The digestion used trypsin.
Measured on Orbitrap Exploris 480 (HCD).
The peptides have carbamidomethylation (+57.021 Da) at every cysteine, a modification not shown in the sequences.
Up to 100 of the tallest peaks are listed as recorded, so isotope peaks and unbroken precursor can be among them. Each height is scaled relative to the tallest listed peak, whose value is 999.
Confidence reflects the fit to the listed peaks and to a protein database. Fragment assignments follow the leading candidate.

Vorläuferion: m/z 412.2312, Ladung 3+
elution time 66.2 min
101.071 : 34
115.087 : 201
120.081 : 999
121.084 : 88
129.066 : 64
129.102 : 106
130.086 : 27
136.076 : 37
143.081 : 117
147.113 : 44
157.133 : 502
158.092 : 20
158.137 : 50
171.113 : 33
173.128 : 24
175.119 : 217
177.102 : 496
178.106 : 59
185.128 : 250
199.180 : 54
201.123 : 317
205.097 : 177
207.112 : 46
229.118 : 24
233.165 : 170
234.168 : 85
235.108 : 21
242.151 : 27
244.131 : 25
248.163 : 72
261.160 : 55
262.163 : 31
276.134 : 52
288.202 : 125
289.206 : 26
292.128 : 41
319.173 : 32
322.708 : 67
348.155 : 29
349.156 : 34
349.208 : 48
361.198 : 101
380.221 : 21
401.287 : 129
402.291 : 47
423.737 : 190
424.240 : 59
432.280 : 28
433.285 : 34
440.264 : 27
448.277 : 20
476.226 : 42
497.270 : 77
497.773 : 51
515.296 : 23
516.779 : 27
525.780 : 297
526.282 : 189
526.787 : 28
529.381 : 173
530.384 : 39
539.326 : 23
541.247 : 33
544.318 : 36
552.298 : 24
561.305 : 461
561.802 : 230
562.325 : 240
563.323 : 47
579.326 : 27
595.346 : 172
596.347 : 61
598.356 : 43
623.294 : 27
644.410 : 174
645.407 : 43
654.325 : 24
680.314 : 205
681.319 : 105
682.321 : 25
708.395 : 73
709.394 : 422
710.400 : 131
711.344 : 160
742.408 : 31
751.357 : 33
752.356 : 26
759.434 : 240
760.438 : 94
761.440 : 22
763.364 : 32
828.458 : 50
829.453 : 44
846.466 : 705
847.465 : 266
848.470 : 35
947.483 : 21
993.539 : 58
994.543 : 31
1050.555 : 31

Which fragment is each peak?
{"175.119": "y1 +R", "288.202": "y2 +I", "401.287": "y3 +I", "529.381": "y4 +K", "644.410": "y5 +D", "322.708": "y5^2", "759.434": "y6 +D", "380.221": "y6^2", "846.466": "y7 +S", "423.737": "y7^2", "993.539": "y8 +F", "497.270": "y8^2", "1050.555": "y9 +G", "525.780": "y9^2", "561.305": "y10^2 +A", "185.128": "b2 +IA", "242.151": "b3 +G", "947.483": "b9", "158.092": "y1-17", "742.408": "y6-17", "828.458": "y7-18", "516.779": "y9-18^2", "552.298": "y10-18^2", "157.133": "a2", "101.071": "int(AG-28)", "129.066": "int(AG)", "177.102": "int(GF-28)", "205.097": "int(GF)", "207.112": "int(FS-28)", "235.108": "int(FS)", "244.131": "int(DK)", "276.134": "int(AGF)", "292.128": "int(GFS)", "120.081": "imm. F", "121.084": "imm. F+i", "158.137": "a2+i", "178.106": "int(GF-28)+i", "289.206": "y2+i", "402.291": "y3+i", "424.240": "y7^2+i", "497.773": "y8^2+i", "526.282": "y9^2+i", "526.787": "y9^2+2i", "530.384": "y4+i", "561.802": "y10^2+i", "760.438": "y6+i", "761.440": "y6+2i", "847.465": "y7+i", "848.470": "y7+2i", "994.543": "y8+i"}

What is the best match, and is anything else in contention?
IAGFSDDKIIR
Reliability: confident